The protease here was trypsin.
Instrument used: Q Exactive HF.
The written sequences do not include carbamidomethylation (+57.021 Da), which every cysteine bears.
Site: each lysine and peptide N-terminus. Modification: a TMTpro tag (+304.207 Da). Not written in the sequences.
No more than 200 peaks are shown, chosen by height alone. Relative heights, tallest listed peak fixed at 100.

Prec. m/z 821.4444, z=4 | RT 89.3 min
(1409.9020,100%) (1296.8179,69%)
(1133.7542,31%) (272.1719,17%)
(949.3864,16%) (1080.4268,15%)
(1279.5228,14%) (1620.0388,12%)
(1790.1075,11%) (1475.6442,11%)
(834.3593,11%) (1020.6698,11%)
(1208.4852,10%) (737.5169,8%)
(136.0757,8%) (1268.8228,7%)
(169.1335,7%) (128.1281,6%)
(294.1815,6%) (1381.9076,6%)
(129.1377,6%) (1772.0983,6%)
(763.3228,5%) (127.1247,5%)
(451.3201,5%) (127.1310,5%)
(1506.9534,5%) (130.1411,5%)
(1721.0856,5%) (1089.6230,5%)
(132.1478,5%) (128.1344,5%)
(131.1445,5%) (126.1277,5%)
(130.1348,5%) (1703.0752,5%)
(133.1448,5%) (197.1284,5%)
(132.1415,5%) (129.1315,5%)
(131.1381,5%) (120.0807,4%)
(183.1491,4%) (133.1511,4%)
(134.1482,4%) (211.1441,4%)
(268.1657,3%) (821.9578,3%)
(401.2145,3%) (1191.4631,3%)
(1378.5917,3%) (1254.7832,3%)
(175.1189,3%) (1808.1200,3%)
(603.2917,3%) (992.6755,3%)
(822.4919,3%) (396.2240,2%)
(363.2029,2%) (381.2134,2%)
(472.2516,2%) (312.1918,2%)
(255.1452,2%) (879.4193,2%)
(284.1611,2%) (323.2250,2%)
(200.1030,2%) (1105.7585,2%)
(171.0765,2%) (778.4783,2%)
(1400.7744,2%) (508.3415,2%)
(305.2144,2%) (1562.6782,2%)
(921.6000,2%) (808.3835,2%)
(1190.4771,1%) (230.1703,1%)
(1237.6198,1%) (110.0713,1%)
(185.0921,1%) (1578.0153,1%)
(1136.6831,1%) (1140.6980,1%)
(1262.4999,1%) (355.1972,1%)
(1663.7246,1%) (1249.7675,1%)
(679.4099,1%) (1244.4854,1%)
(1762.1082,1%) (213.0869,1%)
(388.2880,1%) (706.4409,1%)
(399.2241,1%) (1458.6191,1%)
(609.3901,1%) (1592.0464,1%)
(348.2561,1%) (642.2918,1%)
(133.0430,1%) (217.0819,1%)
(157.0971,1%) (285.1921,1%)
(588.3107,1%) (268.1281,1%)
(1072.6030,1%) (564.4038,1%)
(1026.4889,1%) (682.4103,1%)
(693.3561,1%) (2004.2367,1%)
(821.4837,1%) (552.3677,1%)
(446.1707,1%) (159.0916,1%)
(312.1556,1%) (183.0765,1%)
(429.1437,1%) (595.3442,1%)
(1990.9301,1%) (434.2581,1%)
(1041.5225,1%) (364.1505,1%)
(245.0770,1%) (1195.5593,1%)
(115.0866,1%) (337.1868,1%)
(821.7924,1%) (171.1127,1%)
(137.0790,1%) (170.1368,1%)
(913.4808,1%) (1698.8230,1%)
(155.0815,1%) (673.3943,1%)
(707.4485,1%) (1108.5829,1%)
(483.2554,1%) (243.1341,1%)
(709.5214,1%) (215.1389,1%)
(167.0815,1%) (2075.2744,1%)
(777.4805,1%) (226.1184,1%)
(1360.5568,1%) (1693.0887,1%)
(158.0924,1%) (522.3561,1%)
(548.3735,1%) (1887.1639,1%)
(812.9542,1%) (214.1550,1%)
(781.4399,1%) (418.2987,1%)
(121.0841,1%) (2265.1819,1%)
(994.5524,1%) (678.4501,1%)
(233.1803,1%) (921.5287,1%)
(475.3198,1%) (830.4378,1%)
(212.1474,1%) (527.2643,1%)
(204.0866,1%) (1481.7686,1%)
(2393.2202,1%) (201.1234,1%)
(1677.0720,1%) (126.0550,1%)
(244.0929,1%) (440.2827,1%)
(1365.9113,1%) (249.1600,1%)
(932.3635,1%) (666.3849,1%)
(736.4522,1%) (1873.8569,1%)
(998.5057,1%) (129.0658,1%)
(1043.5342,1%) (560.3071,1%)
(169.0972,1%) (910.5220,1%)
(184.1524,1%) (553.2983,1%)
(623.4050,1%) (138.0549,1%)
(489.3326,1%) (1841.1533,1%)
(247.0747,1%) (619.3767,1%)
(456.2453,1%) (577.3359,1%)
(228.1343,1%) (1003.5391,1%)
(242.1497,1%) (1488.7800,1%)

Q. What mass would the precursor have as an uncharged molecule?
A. Computed: 3281.748 Da. Method: (m/z − 1.00728) × 4.

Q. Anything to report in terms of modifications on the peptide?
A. No modification to report.

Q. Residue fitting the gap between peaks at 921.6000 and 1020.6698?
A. The distance between the peaks is 99.0698, which fits the residue mass of valine (V), 99.0684.

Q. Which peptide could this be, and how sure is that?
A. KPSVLYLPLTSPVAQMDACMAEPR, confident, 99%

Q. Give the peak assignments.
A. 175.1189 = y1+ +R, 272.1719 = y2+ +P, 401.2145 = y3+ +E, 472.2516 = y4+ +A, 603.2917 = y5+ +M, 763.3228 = y6+ +C, 834.3593 = y7+ +A, 949.3864 = y8+ +D, 1080.4268 = y9+ +M, 1208.4852 = y10+ +Q, 1279.5228 = y11+ +A, 1378.5917 = y12+ +V, 1475.6442 = y13+ +P, 1562.6782 = y14+ +S, 1663.7246 = y15+ +T, 1873.8569 = y17+ +PL, 737.5169 = b1+ +K, 921.6000 = b3+ +PS, 1020.6698 = b4+ +V, 1133.7542 = b5+ +L, 1296.8179 = b6+ +Y, 1409.9020 = b7+ +L, 1506.9534 = b8+ +P, 1620.0388 = b9+ +L, 1721.0856 = b10+ +T, 1808.1200 = b11+ +S, 2004.2367 = b13+ +PV, 2075.2744 = b14+ +A, 158.0924 = y1-NH3+, 255.1452 = y2-NH3+, 932.3635 = y8-NH3+, 1190.4771 = y10-H2O+, 1191.4631 = y10-NH3+, 1262.4999 = y11-NH3+, 1458.6191 = y13-NH3+, 1703.0752 = b10-H2O+, 1790.1075 = b11-H2O+, 1887.1639 = b12-H2O+, 709.5214 = a1+, 992.6755 = a4+, 1105.7585 = a5+, 1268.8228 = a6+, 1381.9076 = a7+, 1592.0464 = a9+, 1693.0887 = a10+, 157.0971 = internal PS-CO, 167.0815 = internal PS-H2O, 169.1335 = internal PV-CO, 171.1127 = internal VA, 183.1491 = internal LP-CO, 185.0921 = internal PS, 197.1284 = internal PV, 200.1030 = internal AQ, 211.1441 = internal LP, 215.1389 = internal LT, 247.0747 = internal MD, 268.1657 = internal PVA, 284.1611 = internal PSV, 294.1815 = internal PLT-H2O, 312.1918 = internal PLT, 355.1972 = internal SPVA, 396.2240 = internal PVAQ, 399.2241 = internal PLTS, 446.1707 = internal AQMD, 527.2643 = internal PVAQM, 560.3071 = internal PSVLY, 595.3442 = internal PLTSPV, 642.2918 = internal PVAQMD, 673.3943 = internal PSVLYL, 133.0430 = imm(C(cam)), 136.0757 = imm(Y), 305.2144 = whole tag, 126.1277 = tag reporter, 127.1247 = tag reporter, 127.1310 = tag reporter, 128.1281 = tag reporter, 128.1344 = tag reporter, 129.1315 = tag reporter, 129.1377 = tag reporter, 130.1348 = tag reporter, 130.1411 = tag reporter, 131.1381 = tag reporter, 131.1445 = tag reporter, 132.1415 = tag reporter, 132.1478 = tag reporter, 133.1448 = tag reporter, 133.1511 = tag reporter, 134.1482 = tag reporter, 137.0790 = imm(Y) iso1, 170.1368 = internal PV-CO iso1, 184.1524 = internal LP-CO iso1, 212.1474 = internal LP iso1

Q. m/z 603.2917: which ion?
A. The m/z 603.2917 peak is y5+, meaning the last 5 residues (MAEPR), charge 1+.

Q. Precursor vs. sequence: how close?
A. Calculated m/z 821.4441 implies an error of +0.4 ppm.